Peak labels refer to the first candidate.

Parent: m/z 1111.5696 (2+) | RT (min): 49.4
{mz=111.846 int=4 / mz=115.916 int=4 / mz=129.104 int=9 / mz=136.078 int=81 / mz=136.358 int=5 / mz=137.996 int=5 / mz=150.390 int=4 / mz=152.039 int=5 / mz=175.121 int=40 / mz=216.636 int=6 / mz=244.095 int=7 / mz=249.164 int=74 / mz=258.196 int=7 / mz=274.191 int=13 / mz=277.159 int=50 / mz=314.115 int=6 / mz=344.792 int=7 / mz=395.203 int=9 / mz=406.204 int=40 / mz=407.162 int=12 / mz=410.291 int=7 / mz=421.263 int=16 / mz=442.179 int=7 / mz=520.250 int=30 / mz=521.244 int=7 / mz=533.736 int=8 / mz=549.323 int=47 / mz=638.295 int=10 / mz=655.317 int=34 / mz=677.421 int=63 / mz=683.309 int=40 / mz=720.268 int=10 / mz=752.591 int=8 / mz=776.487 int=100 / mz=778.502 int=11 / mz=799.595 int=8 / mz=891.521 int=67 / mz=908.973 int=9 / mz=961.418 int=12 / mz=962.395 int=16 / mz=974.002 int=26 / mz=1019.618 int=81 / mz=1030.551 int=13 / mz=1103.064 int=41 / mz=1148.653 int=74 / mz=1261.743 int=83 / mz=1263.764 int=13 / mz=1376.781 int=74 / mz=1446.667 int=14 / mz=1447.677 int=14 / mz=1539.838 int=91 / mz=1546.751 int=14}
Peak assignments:
mz,ion
776.487,y6+
136.078,imm(Y)
1019.618,y8+
249.164,a2+
891.521,y7+
677.421,y5+
277.159,b2+
549.323,y4+
175.121,y1+
683.309,b5+
406.204,b3+
655.317,a5+
520.250,b4+
421.263,y3+
274.191,y2+
407.162,internal ENY
961.418,b7+
244.095,internal EN
Likeliest peptide: YLENYYDLKKDVKQFVR selected as M+1
Estimated confidence: 90%
Other possibilities: -
PTMs: none | Intensity explained: 56% | Cleavages seen: 13 of 16 | Protein's organism: Homo sapiens | Order not fixed by the main ion series: Y1-L2, Y6-D7, L8-K9

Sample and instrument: Biological source: Homo sapiens. The proteins had been digested by trypsin. Precursor fragmentation: HCD.